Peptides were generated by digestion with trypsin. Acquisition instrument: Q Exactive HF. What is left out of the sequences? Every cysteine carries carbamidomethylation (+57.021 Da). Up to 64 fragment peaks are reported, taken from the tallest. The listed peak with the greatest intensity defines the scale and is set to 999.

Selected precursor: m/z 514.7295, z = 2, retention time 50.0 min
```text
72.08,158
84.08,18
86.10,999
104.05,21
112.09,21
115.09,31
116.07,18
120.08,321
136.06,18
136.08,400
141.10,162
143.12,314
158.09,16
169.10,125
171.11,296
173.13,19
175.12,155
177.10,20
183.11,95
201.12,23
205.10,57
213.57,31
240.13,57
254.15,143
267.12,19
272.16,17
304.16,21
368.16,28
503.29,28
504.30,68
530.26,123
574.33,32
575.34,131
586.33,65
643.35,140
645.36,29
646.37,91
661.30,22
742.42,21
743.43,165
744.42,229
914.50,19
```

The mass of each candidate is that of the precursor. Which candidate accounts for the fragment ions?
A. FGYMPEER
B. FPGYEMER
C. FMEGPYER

(A)

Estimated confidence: very high, 99%
Fragment matches:
136.08	Y immonium
120.08	F immonium
175.12	y1
530.26	y4
205.10	b2
368.16	b3
661.30	y5
304.16	y2
104.05	M immonium
112.09	R-17 immonium
177.10	a2
158.09	y1-17
Likely also present: AVIPAAGLGTR, charge 2, m/z 513.31; its peaks: b2 171.11, y5 503.29, y6 574.33, y7 645.36, y8 742.42